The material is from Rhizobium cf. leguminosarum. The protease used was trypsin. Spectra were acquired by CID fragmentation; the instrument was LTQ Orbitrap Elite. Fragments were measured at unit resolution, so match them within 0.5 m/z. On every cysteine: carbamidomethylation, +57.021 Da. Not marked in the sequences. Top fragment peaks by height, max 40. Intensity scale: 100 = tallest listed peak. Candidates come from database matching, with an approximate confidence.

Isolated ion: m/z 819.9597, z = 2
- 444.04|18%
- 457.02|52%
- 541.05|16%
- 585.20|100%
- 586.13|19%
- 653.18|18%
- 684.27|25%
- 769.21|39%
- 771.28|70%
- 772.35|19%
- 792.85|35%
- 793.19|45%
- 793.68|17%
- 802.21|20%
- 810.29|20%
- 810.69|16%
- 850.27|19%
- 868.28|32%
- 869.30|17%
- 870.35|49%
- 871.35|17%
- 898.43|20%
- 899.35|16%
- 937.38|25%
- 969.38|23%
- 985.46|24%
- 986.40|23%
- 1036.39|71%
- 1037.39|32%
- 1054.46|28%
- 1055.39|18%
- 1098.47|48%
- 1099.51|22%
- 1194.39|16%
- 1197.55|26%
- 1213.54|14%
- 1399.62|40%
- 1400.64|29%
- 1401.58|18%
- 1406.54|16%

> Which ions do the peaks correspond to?
y_5 457.02, y_6 585.20, y_7 684.27, y_8 771.28, y_9 870.35, y_10 969.38, y_11 1098.47, y_12 1197.55, b_6 541.05, b_9 868.28, b_11 1054.46, b_7-NH3 653.18, b_9-H2O 850.27, b_10-H2O 937.38, b_11-H2O 1036.39, b_8 or y_16 2+ 769.21, prec-H2O 2+ 810.69, y_6 13C 586.13, y_8 13C 772.35, b_9 13C 869.30, y_9 13C 871.35, b_11-H2O 13C 1037.39, b_11 13C 1055.39, y_11 13C 1099.51

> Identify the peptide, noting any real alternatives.
TPATAVEVVSVKPGQGV, probability 0.99